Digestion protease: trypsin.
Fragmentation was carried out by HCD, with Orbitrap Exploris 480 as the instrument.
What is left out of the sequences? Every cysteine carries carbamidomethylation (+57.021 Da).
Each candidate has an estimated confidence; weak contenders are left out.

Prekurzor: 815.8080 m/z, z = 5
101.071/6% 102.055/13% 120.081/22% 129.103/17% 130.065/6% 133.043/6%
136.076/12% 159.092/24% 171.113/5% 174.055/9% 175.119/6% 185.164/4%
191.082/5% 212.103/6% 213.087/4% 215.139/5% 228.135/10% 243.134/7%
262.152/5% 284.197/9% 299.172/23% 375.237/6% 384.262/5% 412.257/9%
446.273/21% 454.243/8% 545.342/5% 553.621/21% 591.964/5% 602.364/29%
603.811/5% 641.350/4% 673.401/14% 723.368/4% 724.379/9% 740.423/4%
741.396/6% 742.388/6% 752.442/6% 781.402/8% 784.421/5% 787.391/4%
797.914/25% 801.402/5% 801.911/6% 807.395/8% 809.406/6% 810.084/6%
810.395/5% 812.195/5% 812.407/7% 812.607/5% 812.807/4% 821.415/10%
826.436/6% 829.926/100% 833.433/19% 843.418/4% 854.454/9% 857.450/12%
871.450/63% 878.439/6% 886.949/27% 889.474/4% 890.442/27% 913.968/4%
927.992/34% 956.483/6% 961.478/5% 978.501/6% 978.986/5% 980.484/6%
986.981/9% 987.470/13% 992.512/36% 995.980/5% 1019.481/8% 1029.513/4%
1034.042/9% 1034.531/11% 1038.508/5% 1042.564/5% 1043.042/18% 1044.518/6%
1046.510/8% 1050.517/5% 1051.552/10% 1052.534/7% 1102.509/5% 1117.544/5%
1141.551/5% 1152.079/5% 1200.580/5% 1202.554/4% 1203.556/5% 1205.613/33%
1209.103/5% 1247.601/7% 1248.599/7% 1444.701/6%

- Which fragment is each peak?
  y1 +R (175.12), y2 +S (262.15), y3 +L (375.24), y4 +A (446.27), y5 +V (545.34), y6 +G (602.36), y7 +A (673.40), y8 +C (833.43), y11 +PFQ (1205.61), y13(2+) +NK (724.38), y14(2+) +N (781.40), y15(2+) +P (829.93), y15(3+) (553.62), y16(2+) +N (886.95), y17(2+) +W(+31.99) (995.98), y18(2+) +T (1046.51), b2 +LN (228.14), b3 +A (299.17), b4 +L (412.26), b15(2+) (797.91), b16(2+) +F (871.45), b17(2+) +I (927.99), b18(2+) +E (992.51), b19(2+) +T (1043.04), b20(2+) +W(+31.99) (1152.08), b21(2+) +N (1209.10), y15-NH3(2+) (821.42), y16-NH3(2+) (878.44), y17-H2O(2+) (986.98), y17-NH3(2+) (987.47), y19-NH3(2+) (1102.51), b19-NH3(2+) (1034.53), b21-NH3(2+) (1200.58), a4 (384.26), precursor-NH3(5+) (812.41), internal VA (171.11), internal NP (212.10), internal PD (213.09), internal IE-CO (215.14), internal IE (243.13), internal VAL (284.20), internal PNNK (454.24), Q immonium (101.07), E immonium (102.06), F immonium (120.08), C(cam) immonium (133.04), W immonium (159.09), precursor-NH3(5+) M+1 (812.61), precursor-NH3(5+) M+2 (812.81)

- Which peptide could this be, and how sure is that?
    LNALKPDNRIESEGGFIETW(+31.99)NPNNKPFQCAGVALSR: 0.90

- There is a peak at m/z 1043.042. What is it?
  m/z 1043.042 is labelled b19(2+), which refers to the first 19 residues (LNALKPDNRIESEGGFIET), charge 2+.